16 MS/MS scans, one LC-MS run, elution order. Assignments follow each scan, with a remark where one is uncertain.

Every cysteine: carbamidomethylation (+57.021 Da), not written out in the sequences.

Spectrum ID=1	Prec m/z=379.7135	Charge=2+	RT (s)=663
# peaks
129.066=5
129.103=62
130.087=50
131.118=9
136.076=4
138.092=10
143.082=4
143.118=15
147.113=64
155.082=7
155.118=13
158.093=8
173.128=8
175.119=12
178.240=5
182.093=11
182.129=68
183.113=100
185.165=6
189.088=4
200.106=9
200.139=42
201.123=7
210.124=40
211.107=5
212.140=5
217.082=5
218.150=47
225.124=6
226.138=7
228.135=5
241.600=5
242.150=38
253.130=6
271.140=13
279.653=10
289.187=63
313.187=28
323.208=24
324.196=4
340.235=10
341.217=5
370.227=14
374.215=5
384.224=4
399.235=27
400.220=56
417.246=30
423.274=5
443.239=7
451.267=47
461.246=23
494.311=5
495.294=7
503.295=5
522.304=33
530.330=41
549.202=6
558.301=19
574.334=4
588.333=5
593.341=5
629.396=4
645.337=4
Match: LSPSQAR
Confidence: moderate, 80%
Close rivals: something unlisted, very weak, 20%
Interpreted peaks:
| m/z | ion |
|---|---|
| 158.093 | y1-NH3 |
| 173.128 | a2 |
| 175.119 | y1 |
| 183.113 | b2-H2O |
| 201.123 | b2 |
| 271.140 | y5-NH3(2+) |
| 279.653 | y5(2+) |
| 374.215 | y3 |
| 443.239 | y4-H2O |
| 461.246 | y4 |
| 558.301 | y5 |
| 645.337 | y6 |
Likely interfering peptide: QVIQAAK, charge 2, m/z 379.23; its peaks: y1 147.113, y2 218.150, b2 228.135, y3 289.187, b3 341.217, y4 417.246, y5 530.330, y6 629.396

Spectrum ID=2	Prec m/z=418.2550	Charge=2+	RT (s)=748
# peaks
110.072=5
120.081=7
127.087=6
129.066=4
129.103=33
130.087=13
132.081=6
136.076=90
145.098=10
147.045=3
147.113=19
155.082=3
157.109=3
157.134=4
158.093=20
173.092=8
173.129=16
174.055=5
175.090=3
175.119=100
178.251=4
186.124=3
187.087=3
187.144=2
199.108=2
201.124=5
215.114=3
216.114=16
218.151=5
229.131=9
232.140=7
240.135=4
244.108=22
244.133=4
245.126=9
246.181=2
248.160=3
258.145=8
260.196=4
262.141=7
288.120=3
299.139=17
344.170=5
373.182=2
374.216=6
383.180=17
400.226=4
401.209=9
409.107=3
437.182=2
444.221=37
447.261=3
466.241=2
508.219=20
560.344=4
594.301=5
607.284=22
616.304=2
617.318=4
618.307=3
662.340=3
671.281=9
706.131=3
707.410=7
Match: KFINSVK
Confidence: strong, 85%
Close rivals: something unlisted, very weak, 15%
Modifications: none
Calculated monoisotopic mass: 834.4963 Da
Precursor error: -1.1 ppm
Cleavages seen: 5 of 6
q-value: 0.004
Interpreted peaks:
| m/z | ion |
|---|---|
| 120.081 | immonium F |
| 129.103 | y1-H2O |
| 130.087 | y1-NH3 |
| 147.113 | y1 |
| 246.181 | y2 |
| 447.261 | y4 |
| 560.344 | y5 |
| 707.410 | y6 |

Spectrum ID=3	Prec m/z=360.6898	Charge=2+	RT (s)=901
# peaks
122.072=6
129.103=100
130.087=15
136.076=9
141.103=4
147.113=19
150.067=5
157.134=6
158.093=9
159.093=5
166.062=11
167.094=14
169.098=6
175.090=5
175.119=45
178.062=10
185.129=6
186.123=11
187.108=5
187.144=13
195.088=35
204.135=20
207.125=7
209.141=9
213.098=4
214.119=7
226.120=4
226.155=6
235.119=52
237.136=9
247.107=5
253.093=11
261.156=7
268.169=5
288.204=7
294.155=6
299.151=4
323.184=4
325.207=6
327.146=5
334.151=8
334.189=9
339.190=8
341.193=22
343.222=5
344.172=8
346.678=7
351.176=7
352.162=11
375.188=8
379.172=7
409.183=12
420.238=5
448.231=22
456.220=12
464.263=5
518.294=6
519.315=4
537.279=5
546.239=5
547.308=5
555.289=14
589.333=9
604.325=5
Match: MAKEGGK
Confidence: moderate, 80%
Close rivals: something unlisted, very weak, 20%
Interpreted peaks:
| m/z | ion |
|---|---|
| 129.103 | y1-H2O |
| 130.087 | y1-NH3 |
| 147.113 | y1 |
| 175.090 | a2 |
| 186.123 | y2-H2O |
| 187.108 | y2-NH3 |
| 204.135 | y2 |
| 261.156 | y3 |
| 518.294 | y5 |
| 589.333 | y6 |

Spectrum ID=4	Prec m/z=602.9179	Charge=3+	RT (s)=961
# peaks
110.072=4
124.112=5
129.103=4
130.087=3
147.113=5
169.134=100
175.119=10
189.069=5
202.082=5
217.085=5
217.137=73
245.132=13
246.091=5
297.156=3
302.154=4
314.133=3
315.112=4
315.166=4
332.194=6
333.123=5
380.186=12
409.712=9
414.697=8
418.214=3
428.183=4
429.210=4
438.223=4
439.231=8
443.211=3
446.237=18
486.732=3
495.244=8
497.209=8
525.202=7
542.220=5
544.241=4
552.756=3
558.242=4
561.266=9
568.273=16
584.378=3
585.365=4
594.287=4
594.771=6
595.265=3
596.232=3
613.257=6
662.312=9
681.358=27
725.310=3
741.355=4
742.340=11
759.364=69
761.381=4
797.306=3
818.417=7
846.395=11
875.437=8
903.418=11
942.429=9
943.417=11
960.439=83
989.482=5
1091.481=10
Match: no confident match
Part of the spectrum fits: TDNGHLETYR, charge 2, m/z 603.28; its peaks: y1 175.119, y3 439.231, b5 525.202, y4 568.273, y5 681.358, y6 818.417, y7 875.437, y8 989.482

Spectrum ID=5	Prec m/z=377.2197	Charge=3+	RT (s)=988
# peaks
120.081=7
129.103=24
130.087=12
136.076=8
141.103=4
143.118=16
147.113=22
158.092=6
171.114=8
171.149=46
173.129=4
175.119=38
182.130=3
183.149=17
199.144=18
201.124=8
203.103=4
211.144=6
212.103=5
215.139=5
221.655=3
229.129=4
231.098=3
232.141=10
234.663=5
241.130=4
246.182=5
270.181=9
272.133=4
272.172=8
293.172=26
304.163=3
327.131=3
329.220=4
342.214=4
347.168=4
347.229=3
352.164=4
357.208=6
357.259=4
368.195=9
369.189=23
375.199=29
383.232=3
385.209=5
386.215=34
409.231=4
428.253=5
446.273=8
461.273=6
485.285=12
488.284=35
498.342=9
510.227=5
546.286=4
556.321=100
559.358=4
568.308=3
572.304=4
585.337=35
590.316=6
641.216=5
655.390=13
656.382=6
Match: no confident match
Part of the spectrum fits: VVAVPNR, charge 2, m/z 377.73; its peaks: y1 175.119, b2 199.144, b3 270.181, y3 386.215, y4 485.285, y5 556.321, y6 655.390

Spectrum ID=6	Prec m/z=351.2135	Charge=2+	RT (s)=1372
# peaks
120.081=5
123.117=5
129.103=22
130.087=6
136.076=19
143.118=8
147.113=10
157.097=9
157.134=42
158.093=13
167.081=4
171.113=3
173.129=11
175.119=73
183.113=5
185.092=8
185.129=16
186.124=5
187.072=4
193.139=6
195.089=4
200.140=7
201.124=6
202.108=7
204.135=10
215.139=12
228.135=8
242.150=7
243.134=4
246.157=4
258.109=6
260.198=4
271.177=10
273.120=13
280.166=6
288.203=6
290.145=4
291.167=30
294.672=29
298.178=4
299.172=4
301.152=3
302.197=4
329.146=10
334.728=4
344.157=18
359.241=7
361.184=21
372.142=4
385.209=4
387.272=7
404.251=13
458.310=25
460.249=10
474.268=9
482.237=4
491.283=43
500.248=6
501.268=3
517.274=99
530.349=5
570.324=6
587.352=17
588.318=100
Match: IPSLSGK
Confidence: strong, 95%
Modifications: none
Calculated monoisotopic mass: 700.4119 Da
Precursor error: +0.7 ppm
Cleavages seen: 6 of 6
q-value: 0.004
Interpreted peaks:
| m/z | ion |
|---|---|
| 129.103 | y1-H2O |
| 130.087 | y1-NH3 |
| 147.113 | y1 |
| 186.124 | y2-H2O |
| 204.135 | y2 |
| 280.166 | b3-H2O |
| 291.167 | y3 |
| 294.672 | y6(2+) |
| 298.178 | b3 |
| 404.251 | y4 |
| 491.283 | y5 |
| 570.324 | y6-H2O |

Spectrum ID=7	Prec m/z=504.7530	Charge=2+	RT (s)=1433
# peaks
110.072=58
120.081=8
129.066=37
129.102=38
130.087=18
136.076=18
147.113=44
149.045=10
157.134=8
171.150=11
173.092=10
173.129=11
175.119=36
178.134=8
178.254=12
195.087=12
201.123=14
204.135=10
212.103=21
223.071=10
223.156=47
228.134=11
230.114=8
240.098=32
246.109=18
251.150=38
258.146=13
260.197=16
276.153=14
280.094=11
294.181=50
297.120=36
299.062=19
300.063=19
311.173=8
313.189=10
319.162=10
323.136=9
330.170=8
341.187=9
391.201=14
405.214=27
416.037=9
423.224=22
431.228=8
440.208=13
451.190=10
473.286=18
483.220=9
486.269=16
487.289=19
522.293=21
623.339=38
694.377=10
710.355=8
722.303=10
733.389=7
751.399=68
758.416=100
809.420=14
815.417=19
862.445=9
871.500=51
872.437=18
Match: unknown

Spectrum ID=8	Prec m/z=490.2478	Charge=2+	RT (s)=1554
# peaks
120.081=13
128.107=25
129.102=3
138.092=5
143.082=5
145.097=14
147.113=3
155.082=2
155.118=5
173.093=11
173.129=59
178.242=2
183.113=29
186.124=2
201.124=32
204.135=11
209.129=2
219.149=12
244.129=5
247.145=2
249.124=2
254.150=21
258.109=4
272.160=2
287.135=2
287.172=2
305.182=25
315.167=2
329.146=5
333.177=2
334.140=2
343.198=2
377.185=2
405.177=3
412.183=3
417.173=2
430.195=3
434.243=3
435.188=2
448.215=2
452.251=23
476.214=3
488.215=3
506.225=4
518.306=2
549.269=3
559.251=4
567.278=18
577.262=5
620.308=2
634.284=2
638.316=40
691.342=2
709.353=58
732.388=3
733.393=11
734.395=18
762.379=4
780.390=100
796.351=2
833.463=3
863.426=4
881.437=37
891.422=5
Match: unknown
Part of the spectrum fits: VTAAADFTGK, charge 2, m/z 490.76; its peaks: y1 147.113, b2 201.124, y2 204.135, b3 272.160, y3 305.182, b4 343.198, y4 452.251, y5 567.278, y6 638.316, y7 709.353, y8 780.390, y9 881.437

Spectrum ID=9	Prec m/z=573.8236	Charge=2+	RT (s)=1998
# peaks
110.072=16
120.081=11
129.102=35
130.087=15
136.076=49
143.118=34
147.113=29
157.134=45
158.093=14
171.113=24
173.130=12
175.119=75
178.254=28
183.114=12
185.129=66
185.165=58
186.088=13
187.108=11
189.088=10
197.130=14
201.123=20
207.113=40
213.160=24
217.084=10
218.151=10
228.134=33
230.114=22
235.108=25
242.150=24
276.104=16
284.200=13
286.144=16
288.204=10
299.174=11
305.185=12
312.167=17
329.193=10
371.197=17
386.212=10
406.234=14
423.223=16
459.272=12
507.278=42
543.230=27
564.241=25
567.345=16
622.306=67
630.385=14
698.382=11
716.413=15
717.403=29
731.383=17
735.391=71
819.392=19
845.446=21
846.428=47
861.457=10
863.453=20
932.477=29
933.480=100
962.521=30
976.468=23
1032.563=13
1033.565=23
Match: no peptide assigned

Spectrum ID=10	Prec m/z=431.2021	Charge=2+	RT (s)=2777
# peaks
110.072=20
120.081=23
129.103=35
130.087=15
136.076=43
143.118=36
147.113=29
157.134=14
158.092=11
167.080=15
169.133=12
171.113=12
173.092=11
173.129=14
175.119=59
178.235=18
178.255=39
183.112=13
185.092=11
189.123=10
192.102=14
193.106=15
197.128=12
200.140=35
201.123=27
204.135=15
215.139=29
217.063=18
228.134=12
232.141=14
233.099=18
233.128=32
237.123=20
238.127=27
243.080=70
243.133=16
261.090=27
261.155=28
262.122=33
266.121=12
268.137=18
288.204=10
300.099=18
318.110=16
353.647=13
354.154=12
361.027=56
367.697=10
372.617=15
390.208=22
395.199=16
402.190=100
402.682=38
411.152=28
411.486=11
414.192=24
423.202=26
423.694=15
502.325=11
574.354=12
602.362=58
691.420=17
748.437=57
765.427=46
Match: no confident match

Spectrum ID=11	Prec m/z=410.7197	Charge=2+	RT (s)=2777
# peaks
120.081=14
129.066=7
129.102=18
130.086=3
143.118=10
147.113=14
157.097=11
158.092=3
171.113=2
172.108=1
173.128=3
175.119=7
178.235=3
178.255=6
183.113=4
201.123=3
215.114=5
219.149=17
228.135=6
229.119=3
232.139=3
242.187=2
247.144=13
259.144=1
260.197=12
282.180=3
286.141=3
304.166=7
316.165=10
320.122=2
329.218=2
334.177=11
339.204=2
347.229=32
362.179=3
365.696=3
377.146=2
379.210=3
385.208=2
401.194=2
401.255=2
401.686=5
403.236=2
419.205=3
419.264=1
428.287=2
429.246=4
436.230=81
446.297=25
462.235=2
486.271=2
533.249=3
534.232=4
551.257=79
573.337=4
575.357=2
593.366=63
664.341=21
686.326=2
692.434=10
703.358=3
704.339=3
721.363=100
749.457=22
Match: VGEVM(ox)AAK
Confidence: very weak, 30%
Close rivals: something unlisted, moderate, 70%
Interpreted peaks:
| m/z | ion |
|---|---|
| 129.102 | a2 |
| 130.086 | y1-NH3 |
| 147.113 | y1 |
| 157.097 | b2 |
| 201.123 | y2-NH3 |
| 286.141 | b3 |
| 385.208 | b4 |
| 419.205 | y4-NH3 |
| 436.230 | y4 |
| 664.341 | y6 |
| 703.358 | y7-H2O |
| 704.339 | y7-NH3 |
| 721.363 | y7 |
Likely interfering peptide: AGVFVSLK, charge 2, m/z 410.75; its peaks: b2 129.066, b3 228.135, y2 260.197, y3 347.229, y4 446.297, y5 593.366, y6 692.434, y7 749.457

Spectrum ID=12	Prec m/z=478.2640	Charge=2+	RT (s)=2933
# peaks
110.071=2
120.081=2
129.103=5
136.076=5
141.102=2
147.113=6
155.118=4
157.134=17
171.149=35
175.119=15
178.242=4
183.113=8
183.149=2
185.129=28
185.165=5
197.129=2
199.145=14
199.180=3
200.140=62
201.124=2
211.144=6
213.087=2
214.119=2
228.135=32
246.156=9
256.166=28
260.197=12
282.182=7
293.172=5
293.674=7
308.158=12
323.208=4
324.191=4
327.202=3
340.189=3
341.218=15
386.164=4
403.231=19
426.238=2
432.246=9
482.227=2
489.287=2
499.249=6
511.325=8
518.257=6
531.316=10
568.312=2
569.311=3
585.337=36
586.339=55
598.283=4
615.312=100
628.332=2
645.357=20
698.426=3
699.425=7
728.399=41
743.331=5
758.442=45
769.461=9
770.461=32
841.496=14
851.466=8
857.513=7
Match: NLLPDVER
Confidence: strong, 85%
Close rivals: something unlisted, very weak, 15%
Modifications: none
Calculated monoisotopic mass: 954.5134 Da
Precursor error: +0.0 ppm
Cleavages seen: 5 of 7
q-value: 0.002
From protein: Uncharacterized protein (Moth_1668, Q2RHW9)
Interpreted peaks:
| m/z | ion |
|---|---|
| 175.119 | y1 |
| 200.140 | a2 |
| 228.135 | b2 |
| 308.158 | y5(2+) |
| 323.208 | b3-H2O |
| 324.191 | b3-NH3 |
| 341.218 | b3 |
| 403.231 | y3 |
| 518.257 | y4 |
| 598.283 | y5-NH3 |
| 615.312 | y5 |
| 728.399 | y6 |
Likely interfering peptide: VVINVGDIK, charge 2, m/z 478.79; its peaks: y1 147.113, b2 199.145, y2 260.197, y4 432.246, y5 531.316, y6 645.357, y7 758.442, y8 857.513

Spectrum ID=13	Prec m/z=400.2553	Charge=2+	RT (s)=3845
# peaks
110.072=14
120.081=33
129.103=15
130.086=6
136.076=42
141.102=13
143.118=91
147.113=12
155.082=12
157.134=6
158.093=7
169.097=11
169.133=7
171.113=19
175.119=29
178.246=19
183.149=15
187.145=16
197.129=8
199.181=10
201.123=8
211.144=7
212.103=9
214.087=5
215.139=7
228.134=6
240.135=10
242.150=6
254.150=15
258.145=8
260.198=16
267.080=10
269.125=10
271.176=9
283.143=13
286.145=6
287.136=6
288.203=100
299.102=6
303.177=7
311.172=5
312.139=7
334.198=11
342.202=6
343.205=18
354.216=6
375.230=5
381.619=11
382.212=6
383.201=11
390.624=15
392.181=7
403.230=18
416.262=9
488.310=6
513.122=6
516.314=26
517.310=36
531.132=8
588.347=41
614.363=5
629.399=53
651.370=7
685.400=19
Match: GILLDLR
Confidence: weak, 45%
Close rivals: GILLDIR, weak, 45%; something unlisted, very weak, 10%
Interpreted peaks under the best match:
| m/z | ion |
|---|---|
| 143.118 | a2 |
| 158.093 | y1-NH3 |
| 171.113 | b2 |
| 175.119 | y1 |
| 271.176 | y2-NH3 |
| 288.203 | y2 |
| 342.202 | LLD internal |
| 403.230 | y3 |
| 516.314 | y4 |
| 629.399 | y5 |

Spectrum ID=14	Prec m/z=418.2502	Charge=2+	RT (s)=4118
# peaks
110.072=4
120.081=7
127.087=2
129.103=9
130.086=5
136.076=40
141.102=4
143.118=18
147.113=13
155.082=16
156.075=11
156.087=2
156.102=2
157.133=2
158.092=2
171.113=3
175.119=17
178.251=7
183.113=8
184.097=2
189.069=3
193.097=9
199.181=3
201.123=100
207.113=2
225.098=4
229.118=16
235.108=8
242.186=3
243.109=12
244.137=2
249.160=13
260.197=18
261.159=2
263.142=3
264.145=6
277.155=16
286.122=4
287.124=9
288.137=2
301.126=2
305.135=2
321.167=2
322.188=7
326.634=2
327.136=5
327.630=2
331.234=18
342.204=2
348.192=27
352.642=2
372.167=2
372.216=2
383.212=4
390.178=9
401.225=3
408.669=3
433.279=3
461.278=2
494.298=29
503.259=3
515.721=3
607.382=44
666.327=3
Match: DLLYALK
Confidence: moderate, 80%
Close rivals: something unlisted, very weak, 20%
Interpreted peaks:
| m/z | ion |
|---|---|
| 129.103 | y1-H2O |
| 130.086 | y1-NH3 |
| 136.076 | immonium Y |
| 147.113 | y1 |
| 201.123 | a2 |
| 207.113 | YA-CO internal |
| 229.118 | b2 |
| 235.108 | YA internal |
| 242.186 | y2-H2O |
| 249.160 | LY-CO internal |
| 260.197 | y2 |
| 277.155 | LY internal |
| 331.234 | y3 |
| 342.204 | b3 |
| 348.192 | LYA internal |
| 461.278 | LLYA internal |
| 494.298 | y4 |
| 607.382 | y5 |

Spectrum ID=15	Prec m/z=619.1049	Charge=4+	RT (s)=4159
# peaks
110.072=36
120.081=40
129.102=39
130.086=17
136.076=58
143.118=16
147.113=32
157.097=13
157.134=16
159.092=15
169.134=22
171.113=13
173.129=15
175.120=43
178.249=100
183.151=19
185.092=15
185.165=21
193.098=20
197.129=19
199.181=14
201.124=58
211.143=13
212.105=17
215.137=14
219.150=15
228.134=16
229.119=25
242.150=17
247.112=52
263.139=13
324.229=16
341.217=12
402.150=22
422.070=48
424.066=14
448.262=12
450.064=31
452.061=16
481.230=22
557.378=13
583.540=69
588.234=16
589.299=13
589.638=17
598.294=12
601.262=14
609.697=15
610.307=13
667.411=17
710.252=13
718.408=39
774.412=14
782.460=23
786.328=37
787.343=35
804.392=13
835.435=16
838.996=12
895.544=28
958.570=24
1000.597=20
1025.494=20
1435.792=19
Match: unknown

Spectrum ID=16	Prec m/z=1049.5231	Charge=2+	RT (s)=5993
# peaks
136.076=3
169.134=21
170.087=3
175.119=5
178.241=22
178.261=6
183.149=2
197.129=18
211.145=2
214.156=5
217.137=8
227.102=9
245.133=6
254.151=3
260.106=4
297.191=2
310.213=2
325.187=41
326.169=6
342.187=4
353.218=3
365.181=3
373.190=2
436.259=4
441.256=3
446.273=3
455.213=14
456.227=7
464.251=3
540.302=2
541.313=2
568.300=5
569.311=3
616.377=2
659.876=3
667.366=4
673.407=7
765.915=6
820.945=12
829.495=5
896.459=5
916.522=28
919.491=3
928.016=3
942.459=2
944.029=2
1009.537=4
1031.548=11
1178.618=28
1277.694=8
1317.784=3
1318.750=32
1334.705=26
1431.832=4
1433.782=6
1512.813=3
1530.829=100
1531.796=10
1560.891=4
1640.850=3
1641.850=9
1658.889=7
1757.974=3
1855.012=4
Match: unassigned
Part of the spectrum fits: MLPVQPVGVFDSGVGGLTVAR, charge 2, m/z 1050.07; its peaks: y1 175.119, b2 245.133, b3 342.187, b4 441.256, y4 446.273, b5 569.311, y6 616.377, y10 916.522, y11 1031.548, y12 1178.618, y14 1334.705, y15 1433.782, y16 1530.829, y17 1658.889, y19 1855.012

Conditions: Biological source: Moorella thermoacetica ATCC 39073. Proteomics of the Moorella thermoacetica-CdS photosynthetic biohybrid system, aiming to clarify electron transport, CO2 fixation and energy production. Sample details: strain: ATCC 39073. Enzyme: trypsin. Run on Orbitrap Fusion Lumos, fragmented with HCD.